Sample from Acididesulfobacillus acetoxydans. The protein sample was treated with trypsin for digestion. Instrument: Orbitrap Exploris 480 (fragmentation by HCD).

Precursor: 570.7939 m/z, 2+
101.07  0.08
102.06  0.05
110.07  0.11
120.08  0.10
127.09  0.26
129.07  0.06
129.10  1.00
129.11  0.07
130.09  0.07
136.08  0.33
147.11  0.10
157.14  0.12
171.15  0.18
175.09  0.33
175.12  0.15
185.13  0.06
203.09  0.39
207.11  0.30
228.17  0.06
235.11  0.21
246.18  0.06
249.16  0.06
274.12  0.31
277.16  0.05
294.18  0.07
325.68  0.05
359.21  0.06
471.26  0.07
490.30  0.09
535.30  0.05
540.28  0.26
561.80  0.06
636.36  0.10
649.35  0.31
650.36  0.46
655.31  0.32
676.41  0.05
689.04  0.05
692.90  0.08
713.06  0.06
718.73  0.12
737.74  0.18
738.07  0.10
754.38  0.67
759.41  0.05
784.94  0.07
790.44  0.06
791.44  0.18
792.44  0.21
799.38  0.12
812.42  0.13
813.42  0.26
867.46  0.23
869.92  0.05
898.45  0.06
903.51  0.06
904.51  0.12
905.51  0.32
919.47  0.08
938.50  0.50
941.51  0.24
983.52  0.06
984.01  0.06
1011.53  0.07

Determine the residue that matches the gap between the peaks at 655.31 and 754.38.
Gap of 99.07 observed, consistent with residue mass 99.07 for valine (V).

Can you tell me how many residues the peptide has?
10 amino acid residues.

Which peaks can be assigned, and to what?
y1	175.12
y4	540.28
y5	655.31
y6	754.38
y7	867.46
y8	938.50
b2	203.09
b3	274.12
a2	175.09
imm R	129.11
imm Y	136.08

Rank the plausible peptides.
AMAIVDYTTR
Match confidence: very strong
Not ruled out: none in contention